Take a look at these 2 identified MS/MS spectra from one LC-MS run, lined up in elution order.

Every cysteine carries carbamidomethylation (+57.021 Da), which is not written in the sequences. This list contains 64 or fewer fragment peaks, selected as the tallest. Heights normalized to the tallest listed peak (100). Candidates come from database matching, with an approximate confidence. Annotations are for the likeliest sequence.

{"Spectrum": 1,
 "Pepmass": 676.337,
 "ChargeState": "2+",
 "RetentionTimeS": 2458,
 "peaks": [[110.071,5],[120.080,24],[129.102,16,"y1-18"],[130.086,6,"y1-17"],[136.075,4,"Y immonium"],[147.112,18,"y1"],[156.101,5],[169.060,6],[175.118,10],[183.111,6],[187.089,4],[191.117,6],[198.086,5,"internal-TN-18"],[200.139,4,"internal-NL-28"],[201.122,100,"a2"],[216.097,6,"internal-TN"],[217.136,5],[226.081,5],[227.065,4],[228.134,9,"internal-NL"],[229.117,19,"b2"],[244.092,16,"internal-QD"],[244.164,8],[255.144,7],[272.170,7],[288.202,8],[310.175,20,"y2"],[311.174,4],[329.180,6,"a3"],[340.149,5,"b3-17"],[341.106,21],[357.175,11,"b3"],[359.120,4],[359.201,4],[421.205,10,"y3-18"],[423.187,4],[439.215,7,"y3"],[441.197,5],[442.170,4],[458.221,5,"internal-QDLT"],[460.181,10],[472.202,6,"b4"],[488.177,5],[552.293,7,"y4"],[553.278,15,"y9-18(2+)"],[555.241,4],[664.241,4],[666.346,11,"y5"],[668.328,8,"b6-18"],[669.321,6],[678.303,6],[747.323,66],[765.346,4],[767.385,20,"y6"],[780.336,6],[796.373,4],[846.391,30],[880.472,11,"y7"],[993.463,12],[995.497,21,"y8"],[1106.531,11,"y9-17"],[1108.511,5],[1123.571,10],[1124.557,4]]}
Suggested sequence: DIQDLTNLEYK
Probability correct: 99%
Elemental formula: C59H94N14O22 | Theoretical neutral mass: 1350.6667 Da | Bond coverage: 9 of 10

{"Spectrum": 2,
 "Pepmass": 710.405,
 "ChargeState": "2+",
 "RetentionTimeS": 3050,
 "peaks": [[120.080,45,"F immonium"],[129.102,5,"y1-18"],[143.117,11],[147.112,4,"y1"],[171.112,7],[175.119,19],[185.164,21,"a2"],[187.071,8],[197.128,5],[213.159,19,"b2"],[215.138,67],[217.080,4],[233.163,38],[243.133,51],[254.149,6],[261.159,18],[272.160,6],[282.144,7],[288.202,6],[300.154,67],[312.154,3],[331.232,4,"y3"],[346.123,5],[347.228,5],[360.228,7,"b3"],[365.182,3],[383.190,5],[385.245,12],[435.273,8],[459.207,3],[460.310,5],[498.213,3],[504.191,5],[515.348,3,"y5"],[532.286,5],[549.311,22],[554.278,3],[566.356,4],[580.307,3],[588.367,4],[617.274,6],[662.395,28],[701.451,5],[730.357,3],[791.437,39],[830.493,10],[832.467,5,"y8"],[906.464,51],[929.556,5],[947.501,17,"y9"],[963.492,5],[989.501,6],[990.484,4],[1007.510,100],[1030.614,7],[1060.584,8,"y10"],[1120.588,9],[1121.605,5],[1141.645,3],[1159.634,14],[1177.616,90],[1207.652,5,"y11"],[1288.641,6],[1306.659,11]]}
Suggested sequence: VLFIDSTEAILAK
Probability correct: 85%
Elemental formula: C66H110N14O20 | Theoretical neutral mass: 1418.8021 Da | Bond coverage: 7 of 12
Probable second peptide in the scan: LEGLTDEINFLR/2 at m/z 710.37, with y1 = 175.119, b2 = 243.133, y2 = 288.202, b3 = 300.154, y3 = 435.273, y4 = 549.311, y5 = 662.395, y6 = 791.437, y7 = 906.464, y8 = 1007.510, y10 = 1177.616, y11 = 1306.659

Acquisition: Proteolysis: trypsin. The instrument was Orbitrap Exploris 480, and the fragmentation method was HCD.